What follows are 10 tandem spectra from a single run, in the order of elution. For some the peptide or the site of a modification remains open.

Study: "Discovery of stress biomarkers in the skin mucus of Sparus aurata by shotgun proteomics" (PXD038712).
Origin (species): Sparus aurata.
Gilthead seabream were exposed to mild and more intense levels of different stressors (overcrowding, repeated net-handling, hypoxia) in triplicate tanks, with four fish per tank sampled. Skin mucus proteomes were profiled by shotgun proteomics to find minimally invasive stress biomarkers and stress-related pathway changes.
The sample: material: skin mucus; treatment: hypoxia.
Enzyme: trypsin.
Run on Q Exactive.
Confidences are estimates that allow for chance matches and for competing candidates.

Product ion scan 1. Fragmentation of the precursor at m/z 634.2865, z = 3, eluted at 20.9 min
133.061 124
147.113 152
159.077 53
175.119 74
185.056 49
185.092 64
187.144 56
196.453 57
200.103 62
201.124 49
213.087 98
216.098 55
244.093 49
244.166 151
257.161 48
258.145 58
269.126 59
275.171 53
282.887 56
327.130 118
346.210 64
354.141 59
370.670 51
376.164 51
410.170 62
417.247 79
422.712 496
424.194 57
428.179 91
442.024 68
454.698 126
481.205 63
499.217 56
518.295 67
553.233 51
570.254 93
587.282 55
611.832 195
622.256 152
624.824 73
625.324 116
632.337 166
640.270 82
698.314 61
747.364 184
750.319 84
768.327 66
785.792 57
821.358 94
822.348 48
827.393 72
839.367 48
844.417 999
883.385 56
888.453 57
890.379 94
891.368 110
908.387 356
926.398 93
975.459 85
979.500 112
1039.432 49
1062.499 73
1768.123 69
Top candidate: ER(+0.98)HTDQASMPDNTAAQK (confidence 0.90)
Explained intensity: 69%
Measured neutral mass: 1899.838 Da
Order not fixed by the main ion series: E1-H3, T4-D5
Assigned peaks: y1 at 147.11, y2 at 275.17, y3 at 346.21, y4 at 417.25, y5 at 518.30, y6 at 632.34, y7 at 747.36, y8 at 844.42, y8²⁺ at 422.71, y9 at 975.46, y10 at 1062.50, b3 at 424.19, b5 at 640.27, b6 at 768.33, b7 at 839.37, b8 at 926.40, y2-H2O at 257.16, y2-NH3 at 258.15, y8-NH3 at 827.39, b2-H2O at 269.13, b5-H2O at 622.26, b6-H2O at 750.32, b7-H2O at 821.36, b8-H2O at 908.39, b8-H2O²⁺ at 454.70, b9-H2O at 1039.43, int AS at 159.08, int PD-CO at 185.09, int QA at 200.10, int PD at 213.09, int NT at 216.10, int DQ at 244.09, int PDN at 327.13, int HTD at 354.14, int PDNT at 428.18, int PDNTA at 499.22, int PDNTAA at 570.25

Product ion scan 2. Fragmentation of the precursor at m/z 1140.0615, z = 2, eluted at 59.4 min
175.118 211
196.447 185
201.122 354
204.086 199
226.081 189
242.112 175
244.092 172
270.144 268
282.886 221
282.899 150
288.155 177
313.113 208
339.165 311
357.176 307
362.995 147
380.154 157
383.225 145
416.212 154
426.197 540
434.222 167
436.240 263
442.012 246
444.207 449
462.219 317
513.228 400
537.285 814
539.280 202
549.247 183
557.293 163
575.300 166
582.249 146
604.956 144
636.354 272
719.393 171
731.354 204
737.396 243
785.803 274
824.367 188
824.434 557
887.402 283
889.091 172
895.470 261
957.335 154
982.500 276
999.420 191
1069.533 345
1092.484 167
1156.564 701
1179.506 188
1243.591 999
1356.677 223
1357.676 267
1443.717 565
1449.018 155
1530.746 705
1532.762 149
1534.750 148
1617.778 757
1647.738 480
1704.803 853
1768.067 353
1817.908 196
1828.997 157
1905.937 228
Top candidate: ISSSSLSSSSLSSSSASTVTSTTK (confidence 0.99)
Explained intensity: 58%
Measured neutral mass: 2278.108 Da
Order not fixed by the main ion series: I1-S2, S21-K24
Assigned peaks: y4 at 436.24, y5 at 537.29, y6 at 636.35, y7 at 737.40, y8 at 824.43, y9 at 895.47, y10 at 982.50, y11 at 1069.53, y12 at 1156.56, y13 at 1243.59, y14 at 1356.68, y15 at 1443.72, y16 at 1530.75, y17 at 1617.78, y18 at 1704.80, b2 at 201.12, b3 at 288.16, b5 at 462.22, b6 at 575.30, y7-H2O at 719.39, b3-H2O at 270.14, b4-H2O at 357.18, b5-H2O at 444.21, b6-H2O at 557.29, b8-H2O at 731.35, a5 at 434.22, y14 isotope at 1357.68

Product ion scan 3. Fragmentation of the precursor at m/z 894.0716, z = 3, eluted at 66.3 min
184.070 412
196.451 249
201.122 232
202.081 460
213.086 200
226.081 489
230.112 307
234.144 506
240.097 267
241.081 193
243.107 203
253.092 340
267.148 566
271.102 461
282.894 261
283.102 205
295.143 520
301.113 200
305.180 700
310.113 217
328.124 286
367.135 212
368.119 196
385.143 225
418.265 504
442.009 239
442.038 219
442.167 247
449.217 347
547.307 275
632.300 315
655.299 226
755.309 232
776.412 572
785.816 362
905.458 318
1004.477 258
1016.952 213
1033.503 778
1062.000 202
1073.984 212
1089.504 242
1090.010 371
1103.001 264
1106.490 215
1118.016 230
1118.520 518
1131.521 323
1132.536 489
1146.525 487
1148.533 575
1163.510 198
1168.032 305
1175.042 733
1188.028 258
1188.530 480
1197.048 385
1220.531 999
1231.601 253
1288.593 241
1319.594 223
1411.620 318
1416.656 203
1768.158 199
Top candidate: GGSSGGGGGGGFQHFQR(+0.98)DQETQELASK (confidence 0.90)
Explained intensity: 40%
Measured neutral mass: 2679.193 Da
Order not fixed by the main ion series: G1-S3, S4-G5, G6-R17, T21-Q22, S26-K27
Assigned peaks: y2 at 234.14, y3 at 305.18, y4 at 418.27, y5 at 547.31, y7 at 776.41, y8 at 905.46, y9 at 1033.50, y10 at 1148.53, y22²⁺ at 1168.03, b3 at 202.08, y4-NH3²⁺ at 201.12, y10-NH3 at 1131.52, y11-NH3 at 1288.59, y12-NH3 at 1416.66, y19-NH3²⁺ at 1073.98, y23-NH3²⁺ at 1188.03, b3-H2O at 184.07, b4-H2O at 271.10, b5-H2O at 328.12, b6-H2O at 385.14, b7-H2O at 442.17, int TQ at 230.11, y23-NH3²⁺ isotope at 1188.53

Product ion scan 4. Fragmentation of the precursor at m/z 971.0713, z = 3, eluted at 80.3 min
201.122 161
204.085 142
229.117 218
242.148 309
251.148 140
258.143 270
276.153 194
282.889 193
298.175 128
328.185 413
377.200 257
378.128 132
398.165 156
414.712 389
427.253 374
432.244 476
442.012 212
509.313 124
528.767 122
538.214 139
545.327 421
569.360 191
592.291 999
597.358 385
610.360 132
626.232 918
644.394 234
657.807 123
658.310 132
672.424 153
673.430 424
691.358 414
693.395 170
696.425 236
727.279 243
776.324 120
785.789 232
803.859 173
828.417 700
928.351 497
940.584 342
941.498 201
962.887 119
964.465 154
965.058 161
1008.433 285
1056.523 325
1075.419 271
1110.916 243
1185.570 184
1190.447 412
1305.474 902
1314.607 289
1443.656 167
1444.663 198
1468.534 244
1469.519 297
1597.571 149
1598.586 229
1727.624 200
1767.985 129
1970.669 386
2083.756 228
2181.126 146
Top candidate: C(+39.99)RGPGDTSNFDDYEEEDIHVSQTEK (confidence 0.70)
Measured neutral mass: 2910.192 Da
Assigned peaks: y2 at 276.15, y3 at 377.20, y5 at 592.29, y6 at 691.36, y7 at 828.42, y7²⁺ at 414.71, y8 at 941.50, y9 at 1056.52, y9²⁺ at 528.77, y10 at 1185.57, y11 at 1314.61, y11²⁺ at 657.81, y12 at 1443.66, y13²⁺ at 803.86, b6 at 626.23, b7 at 727.28, b9 at 928.35, b10 at 1075.42, b10²⁺ at 538.21, b11 at 1190.45, b12 at 1305.47, b13 at 1468.53, b14 at 1597.57, b17 at 1970.67, b18 at 2083.76, b19²⁺ at 1110.92, y2-H2O at 258.14, prec-H2O³⁺ at 965.06, int DI-CO at 201.12, int DI at 229.12, int IH at 251.15, int FDD at 378.13, y11²⁺ isotope at 658.31, y12 isotope at 1444.66, b14 isotope at 1598.59

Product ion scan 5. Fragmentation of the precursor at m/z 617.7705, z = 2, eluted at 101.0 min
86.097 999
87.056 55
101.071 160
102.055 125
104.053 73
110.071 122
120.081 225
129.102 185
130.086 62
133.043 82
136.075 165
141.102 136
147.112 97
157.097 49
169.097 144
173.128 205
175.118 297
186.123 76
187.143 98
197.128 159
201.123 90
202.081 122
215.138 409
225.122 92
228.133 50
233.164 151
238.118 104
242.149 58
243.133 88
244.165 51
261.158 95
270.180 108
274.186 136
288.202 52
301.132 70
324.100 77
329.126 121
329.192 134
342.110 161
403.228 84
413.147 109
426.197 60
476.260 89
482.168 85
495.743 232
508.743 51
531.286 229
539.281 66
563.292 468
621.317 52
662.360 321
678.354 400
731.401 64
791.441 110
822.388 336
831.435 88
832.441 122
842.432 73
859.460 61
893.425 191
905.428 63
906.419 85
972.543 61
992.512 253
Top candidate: C(+39.99)TPAC(+57.02)VSFGPR (confidence 0.75)
Measured neutral mass: 1233.526 Da
Assigned peaks: y1 at 175.12, y3 at 329.19, y4 at 476.26, y5 at 563.29, y6 at 662.36, y7 at 822.39, y8 at 893.43, y9²⁺ at 495.74, b3 at 342.11, b4 at 413.15, b3-H2O at 324.10, int PAC(+57.02) at 329.13, immonium F at 120.08, immonium C(cam) at 133.04

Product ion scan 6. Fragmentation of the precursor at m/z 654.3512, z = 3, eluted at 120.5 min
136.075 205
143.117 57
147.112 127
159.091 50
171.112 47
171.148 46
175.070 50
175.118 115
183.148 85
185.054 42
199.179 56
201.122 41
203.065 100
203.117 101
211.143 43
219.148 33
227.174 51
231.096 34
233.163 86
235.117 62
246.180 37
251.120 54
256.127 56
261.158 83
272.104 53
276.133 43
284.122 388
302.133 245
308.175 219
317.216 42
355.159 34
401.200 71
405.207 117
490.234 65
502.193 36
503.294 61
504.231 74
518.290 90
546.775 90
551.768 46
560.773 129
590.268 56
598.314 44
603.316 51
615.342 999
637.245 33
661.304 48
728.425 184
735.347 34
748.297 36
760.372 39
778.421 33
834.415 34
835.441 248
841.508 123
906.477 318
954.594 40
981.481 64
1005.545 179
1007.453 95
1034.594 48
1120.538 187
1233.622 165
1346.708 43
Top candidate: C(+39.99)KTEPHTGLLLLPITER (confidence 0.75)
Measured neutral mass: 1960.032 Da
Assigned peaks: y1 at 175.12, y3 at 405.21, y4 at 518.29, y5 at 615.34, y5²⁺ at 308.18, y6 at 728.43, y7 at 841.51, y8 at 954.59, b2 at 272.10, b4 at 502.19, b9 at 1007.45, b9²⁺ at 504.23, b10 at 1120.54, b10²⁺ at 560.77, b11 at 1233.62, b12 at 1346.71, y5-NH3 at 598.31, b10-H2O²⁺ at 551.77, int GL-CO at 143.12, int GL at 171.11, int LP-CO at 183.15, int LL-CO at 199.18, int LP at 211.14, int LL at 227.17, int TE at 231.10, int PH at 235.12

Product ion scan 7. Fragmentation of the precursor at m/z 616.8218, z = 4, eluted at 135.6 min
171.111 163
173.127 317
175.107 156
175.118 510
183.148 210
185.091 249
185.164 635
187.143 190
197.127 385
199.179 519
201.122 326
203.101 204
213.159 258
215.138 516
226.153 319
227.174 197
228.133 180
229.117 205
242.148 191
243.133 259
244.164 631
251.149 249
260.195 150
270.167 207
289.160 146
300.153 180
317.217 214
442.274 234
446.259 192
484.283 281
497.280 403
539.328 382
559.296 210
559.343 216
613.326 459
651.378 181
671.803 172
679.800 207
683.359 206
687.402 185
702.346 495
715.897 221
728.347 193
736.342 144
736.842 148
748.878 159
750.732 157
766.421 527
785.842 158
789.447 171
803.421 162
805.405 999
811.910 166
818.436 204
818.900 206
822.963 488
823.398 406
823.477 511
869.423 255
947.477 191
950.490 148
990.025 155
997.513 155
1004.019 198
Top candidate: RVLDELTMSRSDLEMQIEGLK as its M+1 isotope (confidence 0.99)
Explained intensity: 20%
Measured neutral mass: 2463.258 Da (M+1 peak)
Order not fixed by the main ion series: R1-D4, M8-D12, L20-K21
Assigned peaks: y2 at 260.20, y3 at 317.22, y4 at 446.26, y5 at 559.34, y6 at 687.40, y7 at 818.44, y8 at 947.48, y14²⁺ at 818.90, y15²⁺ at 869.42, b4 at 484.28, b5 at 613.33, b12²⁺ at 702.35, b14²⁺ at 823.40

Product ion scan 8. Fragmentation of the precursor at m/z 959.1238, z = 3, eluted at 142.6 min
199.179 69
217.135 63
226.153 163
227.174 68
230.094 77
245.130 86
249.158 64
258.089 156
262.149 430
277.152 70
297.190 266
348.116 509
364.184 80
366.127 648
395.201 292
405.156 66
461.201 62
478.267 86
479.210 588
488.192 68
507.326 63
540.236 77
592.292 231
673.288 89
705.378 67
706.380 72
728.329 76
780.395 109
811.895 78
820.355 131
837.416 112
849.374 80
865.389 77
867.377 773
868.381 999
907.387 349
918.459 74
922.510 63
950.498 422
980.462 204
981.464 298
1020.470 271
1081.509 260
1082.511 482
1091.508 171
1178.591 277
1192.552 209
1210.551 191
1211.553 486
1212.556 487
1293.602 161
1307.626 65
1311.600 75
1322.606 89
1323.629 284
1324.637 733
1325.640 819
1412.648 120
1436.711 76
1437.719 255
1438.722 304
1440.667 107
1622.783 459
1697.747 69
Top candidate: IMLITHMQDLQ(+0.98)EVTQDLHYENFR (confidence 0.25)
Measured neutral mass: 2874.350 Da
Assigned peaks: y5 at 728.33, y6 at 865.39, y10 at 1322.61, b2 at 245.13, b11 at 1325.64, b8-H2O at 950.50, b10-H2O at 1178.59, b11-H2O at 1307.63, b20-H2O²⁺ at 1211.55, a2 at 217.14

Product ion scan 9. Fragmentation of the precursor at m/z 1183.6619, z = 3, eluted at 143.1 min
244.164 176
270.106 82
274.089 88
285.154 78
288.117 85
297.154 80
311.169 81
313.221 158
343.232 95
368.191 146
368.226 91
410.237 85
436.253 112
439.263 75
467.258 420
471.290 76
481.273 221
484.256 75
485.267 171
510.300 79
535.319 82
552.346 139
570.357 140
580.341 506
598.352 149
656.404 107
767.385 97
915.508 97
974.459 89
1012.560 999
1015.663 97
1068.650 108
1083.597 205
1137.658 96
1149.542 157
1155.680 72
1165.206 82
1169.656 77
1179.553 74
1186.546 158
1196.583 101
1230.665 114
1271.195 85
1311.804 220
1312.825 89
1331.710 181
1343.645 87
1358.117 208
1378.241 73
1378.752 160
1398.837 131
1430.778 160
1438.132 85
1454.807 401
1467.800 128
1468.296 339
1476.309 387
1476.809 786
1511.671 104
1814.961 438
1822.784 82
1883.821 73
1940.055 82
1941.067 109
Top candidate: IGGIGTVPVGR(+0.98)VETGVLKPGMVVTFAPPQLTTEVK (confidence 0.40)
Measured neutral mass: 3547.964 Da
Assigned peaks: y8 at 915.51, y9 at 1012.56, y10 at 1083.60, y11 at 1230.67, y12 at 1331.71, y13 at 1430.78, y17 at 1814.96, y24²⁺ at 1271.20, y26²⁺ at 1378.24, y28²⁺ at 1476.31, b7 at 598.35, y28-NH3²⁺ at 1467.80, b6-H2O at 481.27, b7-H2O at 580.34, b16-NH3 at 1476.81, a7 at 570.36, int ETG-H2O at 270.11, int GGIG at 285.15, int ETG at 288.12, int PPQL at 436.25, int PGMVV at 484.26, int PVGR(+0.98)V at 510.30, y26²⁺ isotope at 1378.75, y28-NH3²⁺ isotope at 1468.30

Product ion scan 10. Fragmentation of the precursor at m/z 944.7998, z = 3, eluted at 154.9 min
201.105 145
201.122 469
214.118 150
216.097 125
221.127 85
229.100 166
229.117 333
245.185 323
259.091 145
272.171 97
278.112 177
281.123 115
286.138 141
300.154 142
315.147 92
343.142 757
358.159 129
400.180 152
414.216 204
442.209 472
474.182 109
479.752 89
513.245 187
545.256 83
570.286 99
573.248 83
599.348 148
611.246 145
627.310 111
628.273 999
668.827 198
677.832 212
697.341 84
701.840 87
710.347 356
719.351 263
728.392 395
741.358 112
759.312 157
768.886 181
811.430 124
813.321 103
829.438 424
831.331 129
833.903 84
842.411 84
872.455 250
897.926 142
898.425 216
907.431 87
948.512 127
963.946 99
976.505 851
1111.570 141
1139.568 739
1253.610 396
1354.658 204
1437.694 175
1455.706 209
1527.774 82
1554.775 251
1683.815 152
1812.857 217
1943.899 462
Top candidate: TLRDIETFYNTTVEEM(+15.99)PMNVADLL as its M+1 isotope (confidence 0.70); else TLRDIETFYNTTVEEMPM(+15.99)NVADLL as its M+1 isotope (confidence 0.15)
The fragments leave the site open.
Measured neutral mass: 2831.378 Da (M+1 peak)
Assigned peaks (first sequence): y2 at 245.19, y8 at 872.46, b5 at 599.35, b6 at 728.39, b7 at 829.44, b8 at 976.51, b9 at 1139.57, b9²⁺ at 570.29, b10 at 1253.61, b10²⁺ at 627.31, b11 at 1354.66, b11²⁺ at 677.83, b12 at 1455.71, b13 at 1554.78, b14 at 1683.82, b14²⁺ at 842.41, b15 at 1812.86, b7-H2O at 811.43, b8-H2O²⁺ at 479.75, b11-H2O²⁺ at 668.83, b12-H2O at 1437.69, b12-H2O²⁺ at 719.35, b13-H2O²⁺ at 768.89, b14-NH3²⁺ at 833.90, b15-H2O²⁺ at 897.93, b15-NH3²⁺ at 898.43, a8 at 948.51, a9 at 1111.57, int PM-CO at 201.11, int TV at 201.12, int NV at 214.12, int NT at 216.10, int PM at 229.10, int DI at 229.12, int EE at 259.09, int YN at 278.11, int VAD at 286.14, int ADL at 300.15, int PMN at 343.14, int DIE at 358.16, int NVAD at 400.18, int PMNV at 442.21, int PMNVA at 513.25, int PMNVAD at 628.27